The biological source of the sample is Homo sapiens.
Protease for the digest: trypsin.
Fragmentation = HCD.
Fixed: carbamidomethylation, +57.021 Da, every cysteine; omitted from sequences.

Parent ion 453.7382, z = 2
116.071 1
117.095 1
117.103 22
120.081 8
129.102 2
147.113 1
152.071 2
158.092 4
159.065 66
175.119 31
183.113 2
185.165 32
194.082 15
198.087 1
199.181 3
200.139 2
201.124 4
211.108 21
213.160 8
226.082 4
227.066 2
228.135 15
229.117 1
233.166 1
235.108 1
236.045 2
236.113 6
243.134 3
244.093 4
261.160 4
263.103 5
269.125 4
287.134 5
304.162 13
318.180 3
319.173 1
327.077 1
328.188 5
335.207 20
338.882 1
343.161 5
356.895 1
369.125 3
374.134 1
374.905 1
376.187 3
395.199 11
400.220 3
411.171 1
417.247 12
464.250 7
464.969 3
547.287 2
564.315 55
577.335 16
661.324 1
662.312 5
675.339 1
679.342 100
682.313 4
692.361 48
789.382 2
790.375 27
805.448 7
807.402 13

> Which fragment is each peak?
175.119 y1 +R, 304.162 y2 +Q[+0.9840], 417.247 y3 +L, 564.315 y4 +F, 679.342 y5 +D, 807.402 y6 +Q, 228.135 b2 +VQ, 343.161 b3 +D, 158.092 y1-NH3, 287.134 y2-NH3, 400.220 y3-NH3, 547.287 y4-NH3, 662.312 y5-NH3, 790.375 y6-NH3, 395.199 y6-H2O^2, 211.108 b2-NH3, 200.139 a2, 233.166 int(FL-CO), 235.108 int(DF-CO), 243.134 int(LQ[+0.9840]), 244.093 int(QD), 261.160 int(FL), 263.103 int(DF), 376.187 int(DFL), 120.081 immonium F

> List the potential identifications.
VQDFLQ[+0.9840]R
Confidence in the match: 0.99
Alternative assignments: -

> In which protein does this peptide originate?
Neuroepithelial cell-transforming gene 1 protein (NET1, Q7Z628), residues 286 to 292; it is shared, with other genes numbering 1.